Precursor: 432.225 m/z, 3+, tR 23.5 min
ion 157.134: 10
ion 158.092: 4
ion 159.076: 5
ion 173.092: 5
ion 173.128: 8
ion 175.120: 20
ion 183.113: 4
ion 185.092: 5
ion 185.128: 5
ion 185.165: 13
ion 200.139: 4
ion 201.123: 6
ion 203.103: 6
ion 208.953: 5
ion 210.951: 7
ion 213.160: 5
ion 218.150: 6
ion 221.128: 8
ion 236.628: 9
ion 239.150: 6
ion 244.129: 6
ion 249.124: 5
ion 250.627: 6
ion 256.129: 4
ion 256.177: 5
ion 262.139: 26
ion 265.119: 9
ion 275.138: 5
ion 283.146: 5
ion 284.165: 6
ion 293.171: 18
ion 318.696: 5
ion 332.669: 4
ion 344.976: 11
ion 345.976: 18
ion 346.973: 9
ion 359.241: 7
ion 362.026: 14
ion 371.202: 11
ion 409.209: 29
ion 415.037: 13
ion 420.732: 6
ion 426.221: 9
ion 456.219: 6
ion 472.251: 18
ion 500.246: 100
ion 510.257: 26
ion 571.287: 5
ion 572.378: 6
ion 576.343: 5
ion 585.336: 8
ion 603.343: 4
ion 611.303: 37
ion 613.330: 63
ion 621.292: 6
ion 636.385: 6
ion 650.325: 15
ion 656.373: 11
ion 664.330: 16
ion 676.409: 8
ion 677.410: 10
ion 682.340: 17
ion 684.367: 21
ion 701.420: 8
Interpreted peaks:
| m/z | ion |
|---|---|
| 157.134 | int LA-CO |
| 173.092 | int AT |
| 185.092 | int TT-H2O |
| 185.128 | int LA |
| 203.103 | int TT |
| 221.128 | int TF-CO |
| 239.150 | b2-NH3 |
| 244.129 | y2-H2O |
| 249.124 | int TF |
| 250.627 | b4 2+ |
| 256.177 | b2 |
| 262.139 | y2 |
| 332.669 | y6-H2O 2+ |
| 371.202 | b3 |
| 409.209 | y3 |
| 426.221 | precursor-H2O 3+ |
| 472.251 | a4 |
| 500.246 | b4 |
| 510.257 | y4 |
| 585.336 | a5 |
| 611.303 | y5 |
| 613.330 | b5 |
| 656.373 | a6 |
| 664.330 | y6-H2O |
| 682.340 | y6 |
| 684.367 | b6 |
Proposed peptide: VRDELATTFDK (confident)
Theoretical neutral mass: 1293.6565 Da | Matched intensity: 60% | Bond coverage: 8 of 10 | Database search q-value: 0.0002 | From protein: PDR-type ACB transporter (NbPDR2a, A0A0H5AWB5) | Precursor neutral mass: 1293.653 Da

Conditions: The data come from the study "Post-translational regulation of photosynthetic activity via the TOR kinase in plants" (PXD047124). Source species: Nicotiana benthamiana. Conditions of this sample: material: leaf; treatment: biotin labelling; time: 30 min; extract: streptavidin enrichment of biotinylated proteins. Cleavage enzyme: trypsin. Mass spectrometer Q Exactive, fragmentation HCD.